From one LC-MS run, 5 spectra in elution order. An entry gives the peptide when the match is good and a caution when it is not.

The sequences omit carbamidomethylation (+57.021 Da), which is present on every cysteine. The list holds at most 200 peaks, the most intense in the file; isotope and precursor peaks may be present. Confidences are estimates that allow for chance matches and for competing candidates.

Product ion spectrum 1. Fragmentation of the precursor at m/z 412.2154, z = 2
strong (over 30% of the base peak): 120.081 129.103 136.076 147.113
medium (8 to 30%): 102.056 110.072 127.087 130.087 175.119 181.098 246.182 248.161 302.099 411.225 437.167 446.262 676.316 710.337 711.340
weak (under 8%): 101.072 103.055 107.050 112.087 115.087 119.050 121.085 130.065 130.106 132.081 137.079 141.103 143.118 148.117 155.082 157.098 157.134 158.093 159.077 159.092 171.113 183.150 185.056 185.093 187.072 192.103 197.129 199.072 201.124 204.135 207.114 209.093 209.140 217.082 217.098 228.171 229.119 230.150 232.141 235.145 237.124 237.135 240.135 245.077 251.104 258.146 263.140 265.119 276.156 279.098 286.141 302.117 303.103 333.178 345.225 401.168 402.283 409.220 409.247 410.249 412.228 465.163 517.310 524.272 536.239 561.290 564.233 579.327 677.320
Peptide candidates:
  IGEDYVK: probable
Elemental formula: C37H58N8O13 | Precursor mass error: +4.7 ppm | Observed mass: 822.416 Da
Peak annotations: y1 at 147.113, y2 at 246.182, y3 at 409.247, y4 at 524.272, y6 at 710.337, b2 at 171.113, y1-H2O at 129.103, y1-NH3 at 130.087, y2-H2O at 228.171, a2 at 143.118, int(GED) at 302.099, int(GEDY) at 465.163, Imm-E at 102.056, Imm-Y at 136.076, y1-H2O isotope at 130.106, Imm-Y isotope at 137.079, y1 isotope at 148.117, int(GED) isotope at 303.103, y3 isotope at 410.249, y6 isotope at 711.340

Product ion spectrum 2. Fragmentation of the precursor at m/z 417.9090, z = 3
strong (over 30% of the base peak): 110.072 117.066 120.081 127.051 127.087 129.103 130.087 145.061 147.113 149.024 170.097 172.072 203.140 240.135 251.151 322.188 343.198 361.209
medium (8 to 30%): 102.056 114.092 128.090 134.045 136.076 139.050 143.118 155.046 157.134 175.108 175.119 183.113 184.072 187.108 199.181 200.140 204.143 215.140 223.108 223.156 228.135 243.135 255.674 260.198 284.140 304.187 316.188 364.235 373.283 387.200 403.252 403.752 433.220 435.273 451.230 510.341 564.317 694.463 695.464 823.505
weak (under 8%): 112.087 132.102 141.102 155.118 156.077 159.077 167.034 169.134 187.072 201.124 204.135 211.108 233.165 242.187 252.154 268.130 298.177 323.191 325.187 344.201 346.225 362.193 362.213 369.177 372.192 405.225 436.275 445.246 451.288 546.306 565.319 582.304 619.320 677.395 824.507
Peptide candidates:
  GSGNLEAIHIIK: secure
Elemental formula: C55H94N16O17 | Precursor mass error: +5.5 ppm | Observed mass: 1250.705 Da
Peak annotations: y1 at 147.113, y2 at 260.198, y3 at 373.283, y4 at 510.341, y4++ at 255.674, y6 at 694.463, y7 at 823.505, b2 at 145.061, y1-H2O at 129.103, y1-NH3 at 130.087, y2-H2O at 242.187, y7-H2O++ at 403.252, b2-H2O at 127.051, b3-H2O at 184.072, a2 at 117.066, int(AIH) at 322.188, int(IHI) at 364.235, int(SGNL) at 372.192, int(AIHI) at 435.273, int(EAIH) at 451.230, Imm-E at 102.056, Imm-H at 110.072, int(AIH) isotope at 323.191, y7-H2O++ isotope at 403.752, int(AIHI) isotope at 436.275, y6 isotope at 695.464, y7 isotope at 824.507

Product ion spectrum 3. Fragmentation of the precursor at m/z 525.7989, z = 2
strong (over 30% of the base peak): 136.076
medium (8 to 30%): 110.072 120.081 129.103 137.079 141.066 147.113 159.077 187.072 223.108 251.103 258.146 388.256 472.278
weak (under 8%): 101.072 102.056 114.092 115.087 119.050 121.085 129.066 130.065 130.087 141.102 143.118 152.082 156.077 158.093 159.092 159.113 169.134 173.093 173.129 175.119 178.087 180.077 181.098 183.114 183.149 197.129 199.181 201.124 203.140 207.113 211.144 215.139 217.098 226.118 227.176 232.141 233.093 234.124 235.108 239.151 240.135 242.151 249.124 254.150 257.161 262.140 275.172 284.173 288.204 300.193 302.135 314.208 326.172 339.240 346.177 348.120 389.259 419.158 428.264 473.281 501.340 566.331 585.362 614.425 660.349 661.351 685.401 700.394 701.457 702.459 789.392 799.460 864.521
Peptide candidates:
  ADYSLILQK: secure
Elemental formula: C48H79N11O15 | Precursor mass error: +7.2 ppm | Observed mass: 1049.583 Da
Peak annotations: y1 at 147.113, y2 at 275.172, y3 at 388.256, y4 at 501.340, y5 at 614.425, y6 at 701.457, y7 at 864.521, b2 at 187.072, y1-H2O at 129.103, y1-NH3 at 130.087, y2-H2O at 257.161, y2-NH3 at 258.146, b4-H2O at 419.158, a2 at 159.077, int(SLI) at 314.208, Imm-Q at 101.072, Imm-Y at 136.076, Imm-Y isotope at 137.079, y3 isotope at 389.259, y6 isotope at 702.459

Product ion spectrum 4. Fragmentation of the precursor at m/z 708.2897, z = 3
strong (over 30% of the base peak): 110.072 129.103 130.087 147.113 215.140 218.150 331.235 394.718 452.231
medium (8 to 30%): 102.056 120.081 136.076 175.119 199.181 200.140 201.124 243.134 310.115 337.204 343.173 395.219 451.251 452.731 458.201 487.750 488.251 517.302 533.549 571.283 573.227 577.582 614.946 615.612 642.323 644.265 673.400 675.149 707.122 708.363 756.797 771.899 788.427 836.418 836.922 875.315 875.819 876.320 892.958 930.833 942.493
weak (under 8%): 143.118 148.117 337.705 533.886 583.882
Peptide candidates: unassigned
Observed mass: 2121.847 Da

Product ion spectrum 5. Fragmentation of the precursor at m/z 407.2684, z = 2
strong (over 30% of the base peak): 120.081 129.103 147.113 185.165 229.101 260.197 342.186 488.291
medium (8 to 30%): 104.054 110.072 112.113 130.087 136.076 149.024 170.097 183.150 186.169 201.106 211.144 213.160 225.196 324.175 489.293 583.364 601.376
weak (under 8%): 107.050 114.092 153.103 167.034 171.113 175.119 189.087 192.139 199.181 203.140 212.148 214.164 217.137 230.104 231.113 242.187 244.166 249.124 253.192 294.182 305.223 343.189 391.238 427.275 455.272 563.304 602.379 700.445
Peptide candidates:
  LVLPMIK: secure
Elemental formula: C39H72N8O8S | Precursor mass error: +3.5 ppm | Observed mass: 812.522 Da
Peak annotations: y1 at 147.113, y2 at 260.197, y3 at 391.238, y4 at 488.291, y5 at 601.376, y6 at 700.445, b2 at 213.160, y1-H2O at 129.103, y1-NH3 at 130.087, y2-H2O at 242.187, a2 at 185.165, int(LP-CO) at 183.150, int(PM-CO) at 201.106, int(LP) at 211.144, int(PM) at 229.101, int(LPM) at 342.186, int(LPMI) at 455.272, Imm-M at 104.054, a2 isotope at 186.169, int(LP) isotope at 212.148, b2 isotope at 214.164, int(PM) isotope at 230.104, int(LPM) isotope at 343.189, y4 isotope at 489.293, y5 isotope at 602.379

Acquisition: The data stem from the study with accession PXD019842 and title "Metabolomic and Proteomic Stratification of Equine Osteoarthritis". Sample source (organism): Equus caballus. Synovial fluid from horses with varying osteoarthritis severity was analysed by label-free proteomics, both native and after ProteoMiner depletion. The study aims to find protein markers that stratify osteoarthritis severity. Sample details: material: synovial fluid; extract: ProteoMiner depleted. Enzyme used for proteolysis: trypsin. Acquisition instrument: Q Exactive.